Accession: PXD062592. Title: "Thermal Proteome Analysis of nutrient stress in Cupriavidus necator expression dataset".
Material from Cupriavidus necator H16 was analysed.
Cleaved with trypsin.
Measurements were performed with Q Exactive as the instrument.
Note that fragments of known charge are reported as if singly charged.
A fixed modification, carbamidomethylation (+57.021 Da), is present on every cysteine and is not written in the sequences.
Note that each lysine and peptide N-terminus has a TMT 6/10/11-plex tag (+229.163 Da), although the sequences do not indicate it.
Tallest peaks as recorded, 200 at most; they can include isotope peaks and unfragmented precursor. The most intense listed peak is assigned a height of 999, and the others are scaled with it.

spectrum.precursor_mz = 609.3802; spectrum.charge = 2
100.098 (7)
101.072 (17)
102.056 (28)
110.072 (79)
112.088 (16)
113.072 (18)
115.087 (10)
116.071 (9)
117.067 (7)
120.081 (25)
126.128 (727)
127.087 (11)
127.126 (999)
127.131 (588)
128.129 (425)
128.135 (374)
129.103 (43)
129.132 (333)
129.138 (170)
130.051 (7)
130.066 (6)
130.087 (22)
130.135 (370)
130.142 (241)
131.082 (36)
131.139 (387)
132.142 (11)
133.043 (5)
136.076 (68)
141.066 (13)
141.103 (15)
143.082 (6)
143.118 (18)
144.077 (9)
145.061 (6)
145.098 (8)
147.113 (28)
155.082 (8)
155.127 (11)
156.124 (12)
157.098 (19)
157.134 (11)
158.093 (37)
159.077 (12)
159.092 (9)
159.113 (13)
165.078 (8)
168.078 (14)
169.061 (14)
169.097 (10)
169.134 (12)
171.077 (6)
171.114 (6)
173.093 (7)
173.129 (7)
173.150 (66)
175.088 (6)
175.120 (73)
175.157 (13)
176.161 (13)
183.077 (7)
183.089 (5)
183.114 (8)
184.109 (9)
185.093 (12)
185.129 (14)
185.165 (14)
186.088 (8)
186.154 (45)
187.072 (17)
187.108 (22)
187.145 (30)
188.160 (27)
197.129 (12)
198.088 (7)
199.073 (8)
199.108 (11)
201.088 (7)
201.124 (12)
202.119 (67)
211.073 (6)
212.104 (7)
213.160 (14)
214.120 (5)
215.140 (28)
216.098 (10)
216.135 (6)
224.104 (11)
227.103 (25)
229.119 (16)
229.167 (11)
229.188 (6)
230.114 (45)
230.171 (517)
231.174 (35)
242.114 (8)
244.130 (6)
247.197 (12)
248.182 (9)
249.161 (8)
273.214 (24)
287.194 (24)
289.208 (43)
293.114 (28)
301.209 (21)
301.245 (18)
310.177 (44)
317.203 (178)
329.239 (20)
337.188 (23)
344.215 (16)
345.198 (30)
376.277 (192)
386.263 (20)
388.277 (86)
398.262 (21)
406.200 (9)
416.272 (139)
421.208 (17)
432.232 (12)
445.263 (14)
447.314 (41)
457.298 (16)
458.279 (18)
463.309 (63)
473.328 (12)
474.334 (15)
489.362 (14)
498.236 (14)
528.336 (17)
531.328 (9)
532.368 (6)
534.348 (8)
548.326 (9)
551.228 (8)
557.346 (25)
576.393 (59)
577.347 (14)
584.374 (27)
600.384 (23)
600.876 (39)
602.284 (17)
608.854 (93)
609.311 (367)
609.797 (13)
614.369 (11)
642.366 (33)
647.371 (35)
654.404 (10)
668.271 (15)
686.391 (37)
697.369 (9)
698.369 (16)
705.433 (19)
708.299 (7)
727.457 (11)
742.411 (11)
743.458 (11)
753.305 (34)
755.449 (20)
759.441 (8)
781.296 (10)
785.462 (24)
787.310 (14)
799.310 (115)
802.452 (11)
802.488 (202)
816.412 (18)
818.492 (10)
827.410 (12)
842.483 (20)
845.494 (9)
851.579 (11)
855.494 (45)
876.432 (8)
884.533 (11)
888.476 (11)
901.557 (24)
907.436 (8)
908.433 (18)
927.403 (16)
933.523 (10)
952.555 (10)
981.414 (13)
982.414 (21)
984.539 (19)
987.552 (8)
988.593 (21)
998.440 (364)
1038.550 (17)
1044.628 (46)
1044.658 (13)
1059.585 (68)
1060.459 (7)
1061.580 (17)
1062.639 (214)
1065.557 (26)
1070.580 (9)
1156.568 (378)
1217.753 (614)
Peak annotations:
- imm. E, 102.056
- reporter ion, 126.128
- reporter ion, 127.126
- reporter ion, 127.131
- reporter ion, 128.129
- reporter ion, 128.135
- reporter ion, 129.132
- reporter ion, 129.138
- reporter ion, 130.135
- reporter ion, 130.142
- reporter ion, 131.139
- reporter ion iso1, 132.142
- intact tag, 230.171
- intact tag iso1, 231.174
- a1, 289.208
- b1, 317.203
- y4-H2O++, 344.215
- y1, 376.277
- a2, 388.277
- b2-H2O, 398.262
- b2, 416.272
- y2, 463.309
- y3, 576.393
- a4, 614.369
- b4, 642.366
- y4, 705.433
- a5, 727.457
- b5, 755.449
- y5-NH3, 785.462
- y5, 802.488
- b6, 842.483
- y6-NH3, 884.533
- y6, 901.557
- p, 1217.753
Best match: SVPEISK
Probability correct: 99%
Other candidates: -
Modifications: only the fixed ones | Molecular formula: C49[13C]8H98N10[15N]2O16 | Calculated mass: 1216.7433 Da | Precursor error: +2.1 ppm | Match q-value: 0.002 | Protein: Asparaginase (ansA, Q0KAG0) | Position in protein: 85-91 | Species: Cupriavidus necator | Neutral mass: 1216.746 Da | Termini: one end was not made by the enzyme | Stretches of unproven order: none